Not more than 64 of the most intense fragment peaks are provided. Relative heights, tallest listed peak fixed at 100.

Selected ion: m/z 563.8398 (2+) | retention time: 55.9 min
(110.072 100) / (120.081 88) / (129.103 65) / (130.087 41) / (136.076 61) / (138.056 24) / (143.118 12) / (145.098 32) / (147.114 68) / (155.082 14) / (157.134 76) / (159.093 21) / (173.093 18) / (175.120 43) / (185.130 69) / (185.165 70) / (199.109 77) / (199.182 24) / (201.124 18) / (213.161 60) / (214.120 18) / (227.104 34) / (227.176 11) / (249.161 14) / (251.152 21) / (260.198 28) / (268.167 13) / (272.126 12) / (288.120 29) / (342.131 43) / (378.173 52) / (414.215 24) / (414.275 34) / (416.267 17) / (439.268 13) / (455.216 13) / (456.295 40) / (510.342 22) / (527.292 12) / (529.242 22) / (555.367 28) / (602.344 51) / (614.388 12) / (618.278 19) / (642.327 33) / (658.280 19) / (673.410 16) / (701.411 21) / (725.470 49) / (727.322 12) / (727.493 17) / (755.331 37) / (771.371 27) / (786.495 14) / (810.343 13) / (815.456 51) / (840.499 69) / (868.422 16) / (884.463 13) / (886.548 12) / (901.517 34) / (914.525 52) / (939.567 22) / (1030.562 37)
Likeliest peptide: VLVNVWAIGR 0.35 / VIVNVWALGR 0.30 / VLVNVWALGR 0.30
The sequence fits with Ile and with Leu.
Assignments, taking the likeliest candidate: 185.165 a2, 213.161 b2, 914.525 y8, 602.344 y5, 815.456 y7, 175.120 y1, 701.411 y6, 159.093 immonium W, 416.267 y4

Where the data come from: Cleaved with trypsin. Fragmentation = HCD.